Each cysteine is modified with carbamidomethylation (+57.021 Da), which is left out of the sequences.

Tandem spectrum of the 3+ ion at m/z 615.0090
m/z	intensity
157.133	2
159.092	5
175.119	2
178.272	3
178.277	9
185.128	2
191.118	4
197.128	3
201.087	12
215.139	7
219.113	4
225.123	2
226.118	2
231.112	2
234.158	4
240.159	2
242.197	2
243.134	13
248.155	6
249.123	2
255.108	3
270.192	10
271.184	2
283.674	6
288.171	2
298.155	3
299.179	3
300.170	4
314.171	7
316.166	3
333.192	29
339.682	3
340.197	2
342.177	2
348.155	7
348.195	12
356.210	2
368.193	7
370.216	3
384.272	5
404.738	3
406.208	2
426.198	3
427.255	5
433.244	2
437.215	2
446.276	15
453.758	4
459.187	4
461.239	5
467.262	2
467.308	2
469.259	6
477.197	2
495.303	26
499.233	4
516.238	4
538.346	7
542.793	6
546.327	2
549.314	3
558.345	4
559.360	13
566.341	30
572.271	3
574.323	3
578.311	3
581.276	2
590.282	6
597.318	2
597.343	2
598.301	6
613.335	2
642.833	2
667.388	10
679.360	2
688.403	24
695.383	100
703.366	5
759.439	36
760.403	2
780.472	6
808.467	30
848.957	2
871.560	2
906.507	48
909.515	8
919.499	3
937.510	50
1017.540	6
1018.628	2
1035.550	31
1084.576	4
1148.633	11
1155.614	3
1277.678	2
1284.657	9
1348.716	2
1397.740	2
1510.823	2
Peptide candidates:
1. RLPQAELEFAEILWK 99%
Modified residues: none
Explained intensity: 84%
Bond coverage: 12 of 14
Protein: Serine/threonine-protein kinase MEC1 (MEC1, P38111)
Protein positions: 1717-1731
Species: Saccharomyces cerevisiae
Neutral mass: 1842.005 Da
Order taken from the database: R1-L2, P3-Q4
Annotated peaks: y2 = 333.192 | y3 = 446.276 | y4 = 559.360 | y5 = 688.403 | y6 = 759.439 | y7 = 906.507 | y7 2+ = 453.758 | y8 = 1035.550 | y9 = 1148.633 | y10 = 1277.678 | y11 = 1348.716 | b2 = 270.192 | b4 = 495.303 | b4 2+ = 248.155 | b5 = 566.341 | b5 2+ = 283.674 | b6 = 695.383 | b6 2+ = 348.195 | b7 = 808.467 | b7 2+ = 404.738 | b8 = 937.510 | b8 2+ = 469.259 | b9 = 1084.576 | b9 2+ = 542.793 | b10 = 1155.614 | b10 2+ = 578.311 | b11 = 1284.657 | b11 2+ = 642.833 | b12 = 1397.740 | b13 = 1510.823 | b14 2+ = 848.957 | y2-NH3 = 316.166 | y8-H2O = 1017.540 | b3-H2O 2+ = 175.119 | b5-NH3 = 549.314 | b6-NH3 2+ = 339.682 | b8-H2O = 919.499 | a2 = 242.197 | a4 = 467.308 | a5 = 538.346 | a6 = 667.388 | a7 = 780.472 | a8 = 909.515 | int. FA-CO = 191.118 | int. AE = 201.087 | int. EL-CO = 215.139 | int. FA = 219.113 | int. EL-H2O = 225.123 | int. PQ = 226.118 | int. EL = 243.134 | int. LW = 300.170 | int. AEL = 314.171 | int. EFA = 348.155 | int. PQAE = 426.198 | int. AEIL = 427.255 | int. LEFA = 461.239 | int. EFAE = 477.197 | immonium W = 159.092

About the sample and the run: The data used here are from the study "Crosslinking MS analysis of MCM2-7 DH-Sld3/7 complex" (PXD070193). The sample material stems from Saccharomyces cerevisiae. Conditions of this sample: run type: fraction series; material: purified MCM2-7 double hexamer-Sld3/Sld7 protein complex; treatment: BS3 crosslinking; dose: 5 mM BS3; extract: tryptic peptides, size exclusion enriched crosslinked peptides; fraction: SEC fraction 10. Cleavage enzyme: trypsin. Acquired on Orbitrap Fusion Lumos.